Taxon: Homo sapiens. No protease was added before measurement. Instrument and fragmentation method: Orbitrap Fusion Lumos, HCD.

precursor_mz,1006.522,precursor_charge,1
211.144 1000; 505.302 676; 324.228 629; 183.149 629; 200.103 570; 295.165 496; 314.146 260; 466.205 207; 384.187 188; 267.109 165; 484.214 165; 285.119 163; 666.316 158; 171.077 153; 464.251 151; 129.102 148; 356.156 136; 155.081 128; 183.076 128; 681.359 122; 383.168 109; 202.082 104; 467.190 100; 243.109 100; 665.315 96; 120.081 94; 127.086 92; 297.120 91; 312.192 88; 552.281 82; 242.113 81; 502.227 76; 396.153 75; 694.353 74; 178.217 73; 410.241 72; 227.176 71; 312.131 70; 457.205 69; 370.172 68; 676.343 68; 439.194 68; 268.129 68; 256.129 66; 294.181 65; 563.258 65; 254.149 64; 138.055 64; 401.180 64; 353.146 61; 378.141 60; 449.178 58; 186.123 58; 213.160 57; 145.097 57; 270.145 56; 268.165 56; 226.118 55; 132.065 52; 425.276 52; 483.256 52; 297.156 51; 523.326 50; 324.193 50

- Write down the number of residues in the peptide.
  Residues: 9.

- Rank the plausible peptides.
  AQNSTPILY
Reliability: 0.99

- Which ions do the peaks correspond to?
  200.10 (b2); 294.18 (int. TPI-H2O); 295.17 (y2); 312.19 (int. TPI); 314.15 (b3); 324.23 (int. PIL); 383.17 (b4-H2O); 401.18 (b4); 425.28 (int. TPIL); 484.21 (b5-H2O); 502.23 (b5); 505.30 (y4); 694.35 (b7-H2O)

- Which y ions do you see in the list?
  y2 and y4.

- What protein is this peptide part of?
  Schlafen family member 11 (SLFN11, Q7Z7L1), residues 465 to 473; the same sequence is also encoded elsewhere (other genes: 1).